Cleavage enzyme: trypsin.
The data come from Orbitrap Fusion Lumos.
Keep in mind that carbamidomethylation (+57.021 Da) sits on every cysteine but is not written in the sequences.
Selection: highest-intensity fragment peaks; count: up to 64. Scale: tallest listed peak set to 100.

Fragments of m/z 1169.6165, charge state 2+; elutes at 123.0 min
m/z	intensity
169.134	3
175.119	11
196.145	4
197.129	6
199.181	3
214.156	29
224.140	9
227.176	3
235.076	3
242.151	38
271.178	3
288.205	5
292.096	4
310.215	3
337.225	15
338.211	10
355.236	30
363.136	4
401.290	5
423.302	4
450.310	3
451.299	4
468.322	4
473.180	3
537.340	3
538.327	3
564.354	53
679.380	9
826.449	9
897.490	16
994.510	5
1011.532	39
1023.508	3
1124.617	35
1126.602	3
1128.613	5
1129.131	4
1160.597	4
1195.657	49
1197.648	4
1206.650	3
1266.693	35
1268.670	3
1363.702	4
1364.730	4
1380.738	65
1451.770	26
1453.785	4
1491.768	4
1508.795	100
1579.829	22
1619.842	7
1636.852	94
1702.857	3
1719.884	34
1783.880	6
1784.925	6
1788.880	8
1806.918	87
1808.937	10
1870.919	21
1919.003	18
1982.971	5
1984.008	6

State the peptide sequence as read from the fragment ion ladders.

With a charge of 2+, the precursor at m/z 1169.6165 amounts to 2337.218 Da as a neutral molecule.

y ions read from the C-terminal end; the starting point is water plus a proton (19.018):
y1 175.119: +156.101 = R
y2 288.205: +113.086 = L/I
y3 401.290: +113.085 = L/I
y4 564.354: +163.064 = Y
y5 679.380: +115.026 = D
y6 826.449: +147.069 = F
y7 897.490: +71.041 = A
y8 1011.532: +114.042 = N
y9 1124.617: +113.085 = L/I
y10 1195.657: +71.040 = A
y11 1266.693: +71.036 = A
y12 1380.738: +114.045 = N
y13 1451.770: +71.032 = A
y14 1508.795: +57.025 = G
y15 1579.829: +71.034 = A
y16 1636.852: +57.023 = G
y17 1783.880: +147.028 = M(+15.99)
y18 1870.919: +87.039 = S
y19 1984.008: +113.089 = L/I
Beyond the last y ion, up to the whole peptide (MH+): 354.22 = a stretch that the mass alone does not identify

b series, N-terminal end first, starting from the mass of a proton (1.007):
b2 242.151: +241.144 = a gap that fits L/I + Q (order open)
b3 355.236: +113.085 = L/I
b4 468.322: +113.086 = L/I

From these steps alone: {241.144}LLSM(+15.99)GAGANAALNAFDYLLR. L is written for L/I.

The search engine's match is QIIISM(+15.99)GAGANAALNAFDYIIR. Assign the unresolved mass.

241.144 Da is QI, whose residues add up to 241.143.
The whole peptide comes to 2337.215 Da, against 2337.218 measured.

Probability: 0.99
Labelled peaks: y1 (175.12), internal II-CO (199.18), a2 (214.16), b2-H2O (224.14), internal II (227.18), internal SM(+15.99) (235.08), b2 (242.15), y2-NH3 (271.18), y2 (288.21), internal SM(+15.99)G (292.10), b3-H2O (337.23), b3-NH3 (338.21), b3 (355.24), internal SM(+15.99)GA (363.14), y3 (401.29), b4-H2O (450.31), b4-NH3 (451.30), b4 (468.32), b5-H2O (537.34), b5-NH3 (538.33), y4 (564.35), y5 (679.38), y6 (826.45), y7 (897.49), y8-NH3 (994.51), y8 (1011.53), y9 (1124.62), y10 (1195.66), y11 (1266.69), y12-NH3 (1363.70), y12 (1380.74), y13 (1451.77), y14-NH3 (1491.77), y14 (1508.80), y15 (1579.83), y16-NH3 (1619.84), y16 (1636.85), y17-CH4SO (1719.88), y17 (1783.88), y18-CH4SO (1806.92), y18 (1870.92), y19 (1984.01)